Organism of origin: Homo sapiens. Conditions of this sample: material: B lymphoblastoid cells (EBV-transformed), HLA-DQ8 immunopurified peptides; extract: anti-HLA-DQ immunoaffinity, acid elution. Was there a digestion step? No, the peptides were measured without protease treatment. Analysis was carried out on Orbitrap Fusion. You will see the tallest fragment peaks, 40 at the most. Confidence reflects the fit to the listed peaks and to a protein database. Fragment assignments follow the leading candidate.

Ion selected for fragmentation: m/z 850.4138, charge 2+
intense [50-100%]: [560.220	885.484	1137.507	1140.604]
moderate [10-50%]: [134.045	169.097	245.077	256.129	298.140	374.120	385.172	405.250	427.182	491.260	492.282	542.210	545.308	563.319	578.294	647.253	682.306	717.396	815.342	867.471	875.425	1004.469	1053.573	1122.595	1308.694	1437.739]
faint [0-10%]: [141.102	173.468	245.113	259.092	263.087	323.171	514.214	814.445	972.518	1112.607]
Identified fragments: 1140.604 is b(12), 885.484 is b(9), 560.220 is y(5), 1137.507 is y(11), 1053.573 is b(11), 815.342 is y(8), 1122.595 is b(12)-H2O, 245.077 is y(2)-H2O, 298.140 is PAE internal, 427.182 is PAEE internal, 563.319 is b(6), 169.097 is b(2), 578.294 is PPQPAS internal, 647.253 is y(6), 545.308 is b(6)-H2O, 405.250 is PPPL internal, 1437.739 is b(15), 491.260 is PPQPA internal, 867.471 is b(9)-H2O, 134.045 is y(1), 1308.694 is b(14), 385.172 is SPAE internal, 542.210 is y(5)-H2O, 374.120 is y(3)-H2O, 256.129 is PAS internal, 492.282 is PPPLS internal, 323.171 is PPQ internal, 263.087 is y(2), 259.092 is EE internal, 1112.607 is a(12), 141.102 is a(2)
Top candidate: APPPLSPPQPASPAEED - 99%
Mods: none
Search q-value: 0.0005
Protein match: Glucosidase 2 subunit beta (PRKCSH, P14314)
Species: Homo sapiens
Observed mass: 1698.813 Da
Order taken from the database: A1-P2, P3-S6, P7-Q9, P10-A11, P13-A14